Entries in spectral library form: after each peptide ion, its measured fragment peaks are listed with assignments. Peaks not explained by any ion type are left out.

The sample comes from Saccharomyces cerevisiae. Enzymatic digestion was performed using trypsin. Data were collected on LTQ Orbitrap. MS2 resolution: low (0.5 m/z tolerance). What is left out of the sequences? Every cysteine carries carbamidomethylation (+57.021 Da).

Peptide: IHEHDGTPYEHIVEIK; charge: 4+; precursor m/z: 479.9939
251.24 7 b2
260.26 34 y2
316.62 13 b5(2+)
369.91 12 y6(2+)
376.78 17 y9(3+)
395.74 25 b7(2+)
488.42 9 y4
517.15 8 b4
553.60 100 b14(3+)
564.62 77 y9(2+)
590.31 7 b10(2+)
601.43 7 y5
643.36 8 y11(2+)
658.85 14 b11(2+)
701.20 11 y12(2+)
738.51 6 y6
764.79 7 b13(2+)
790.47 8 b7
829.64 17 b14(2+)
Certainty: 99%

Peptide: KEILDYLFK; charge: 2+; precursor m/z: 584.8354
240.09 14 b2-H2O
353.20 6 b3-H2O
484.29 6 b4
553.20 7 y4-NH3
599.25 27 b5
685.37 13 y5
686.46 7 y5 13C
762.40 7 b6
798.40 28 y6
799.57 7 y6 13C
875.40 10 b7
911.43 54 y7
912.58 19 y7 13C
1022.56 24 b8
1040.44 100 y8
1041.45 37 y8 13C
Certainty: 99%